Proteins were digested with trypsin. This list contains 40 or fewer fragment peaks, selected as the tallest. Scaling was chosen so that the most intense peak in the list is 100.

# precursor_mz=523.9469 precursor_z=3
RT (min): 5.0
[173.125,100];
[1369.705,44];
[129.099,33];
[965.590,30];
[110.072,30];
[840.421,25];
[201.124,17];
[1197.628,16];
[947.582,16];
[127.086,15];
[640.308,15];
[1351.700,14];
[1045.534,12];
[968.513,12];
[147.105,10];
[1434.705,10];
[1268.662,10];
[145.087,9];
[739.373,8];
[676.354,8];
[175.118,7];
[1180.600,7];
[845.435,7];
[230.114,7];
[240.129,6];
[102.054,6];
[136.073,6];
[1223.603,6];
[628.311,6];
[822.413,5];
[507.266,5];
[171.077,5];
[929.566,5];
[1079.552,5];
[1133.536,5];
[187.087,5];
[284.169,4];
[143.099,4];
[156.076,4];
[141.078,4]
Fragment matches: y2 +HK 284.169; y6 640.308; y7 +V 739.373; y8 +T 840.421; y9 +K 968.513; y11 +TQ 1197.628; y12 +A 1268.662; y13 +T 1369.705; b2 +SI 201.124; y5-H2O 507.266; y8-H2O 822.413; y10-NH3 1079.552; y11-NH3 1180.600; y13-H2O 1351.700; y13-H2O++ 676.354; TQ internal 230.114; imm H 110.072
Sequences that fit:
- SITATQKTVDGPSHK	0.50
- SLTATQKTVDGPSHK	0.50
Mass alone cannot separate the I and L versions.
Measured neutral mass: 1568.819 Da